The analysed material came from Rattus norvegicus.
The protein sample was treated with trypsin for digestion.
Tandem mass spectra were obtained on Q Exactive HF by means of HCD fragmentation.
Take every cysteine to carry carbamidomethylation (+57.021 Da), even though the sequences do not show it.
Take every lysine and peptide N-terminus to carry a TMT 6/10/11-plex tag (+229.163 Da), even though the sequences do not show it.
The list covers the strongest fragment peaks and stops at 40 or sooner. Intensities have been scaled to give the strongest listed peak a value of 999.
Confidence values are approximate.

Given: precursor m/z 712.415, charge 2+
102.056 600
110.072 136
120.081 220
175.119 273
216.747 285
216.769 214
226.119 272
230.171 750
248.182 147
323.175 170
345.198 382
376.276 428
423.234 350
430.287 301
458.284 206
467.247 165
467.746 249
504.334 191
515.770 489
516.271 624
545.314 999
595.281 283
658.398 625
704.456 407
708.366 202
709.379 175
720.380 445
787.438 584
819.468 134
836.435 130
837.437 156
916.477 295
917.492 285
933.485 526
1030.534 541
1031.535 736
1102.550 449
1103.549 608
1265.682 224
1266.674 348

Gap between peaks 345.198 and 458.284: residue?
A gap of 113.086 fits leucine or isoleucine (L/I), residue mass 113.084.

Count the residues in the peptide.
It contains 8 residues.

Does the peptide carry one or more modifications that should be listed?
No, nothing to report.

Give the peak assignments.
cleaved tag (230.171), b7-NH3 (1031.535), b7-H2O (1030.534), b4 (720.380), y1 (376.276), y4 (704.456), b1 (345.198), a2 (430.287), immonium F (120.081), b2 (458.284), y2 (504.334), y5 (819.468)

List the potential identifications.
DIFDSLQK
Reliability: 0.99